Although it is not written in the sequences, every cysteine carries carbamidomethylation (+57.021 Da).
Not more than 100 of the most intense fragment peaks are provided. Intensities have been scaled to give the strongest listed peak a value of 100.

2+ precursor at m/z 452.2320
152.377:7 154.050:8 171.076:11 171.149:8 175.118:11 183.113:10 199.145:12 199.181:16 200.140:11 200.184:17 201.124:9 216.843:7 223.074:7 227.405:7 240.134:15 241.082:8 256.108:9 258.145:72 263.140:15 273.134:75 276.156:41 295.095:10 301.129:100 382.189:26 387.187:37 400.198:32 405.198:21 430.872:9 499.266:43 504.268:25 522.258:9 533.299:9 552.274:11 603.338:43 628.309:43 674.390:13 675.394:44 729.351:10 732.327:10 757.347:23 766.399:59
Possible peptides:
1. HYVVEEK	near certain, 99%
Modified residues: none
Chemical formula: C41H62N10O13
Calculated mass: 902.4498 Da
Error: -0.4 ppm
Matched intensity: 71%
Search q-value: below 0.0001
Protein: Reverse gyrase 2 (rgy2, O67226)
Species: Aquifex aeolicus
Measured neutral mass: 902.449 Da
Order taken from the database: none
Fragment ions: VV-CO internal at 171.149, VV internal at 199.145, y2-H2O at 258.145, YV internal at 263.140, a2 at 273.134, y2 at 276.156, b2 at 301.129, b3-H2O at 382.189, y3-H2O at 387.187, b3 at 400.198, y3 at 405.198, b4 at 499.266, y4 at 504.268, y5 at 603.338, b5 at 628.309, b6 at 757.347, y6 at 766.399

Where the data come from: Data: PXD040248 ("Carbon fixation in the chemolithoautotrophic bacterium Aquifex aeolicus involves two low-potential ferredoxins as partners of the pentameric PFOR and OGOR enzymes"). The sample was obtained from Aquifex aeolicus. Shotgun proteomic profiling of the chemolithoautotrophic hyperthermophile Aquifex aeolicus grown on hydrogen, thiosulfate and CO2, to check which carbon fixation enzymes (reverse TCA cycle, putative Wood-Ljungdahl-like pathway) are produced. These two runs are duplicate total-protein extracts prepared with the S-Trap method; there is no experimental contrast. Conditions of this sample: strain: VF5; material: cells; medium: SME mineral medium with thiosulfate under H2/CO2; time: late exponential phase; extract: total protein extract (5% SDS), S-Trap digestion. The enzyme used for digestion was trypsin. Fragmentation by HCD; spectra measured on Q Exactive.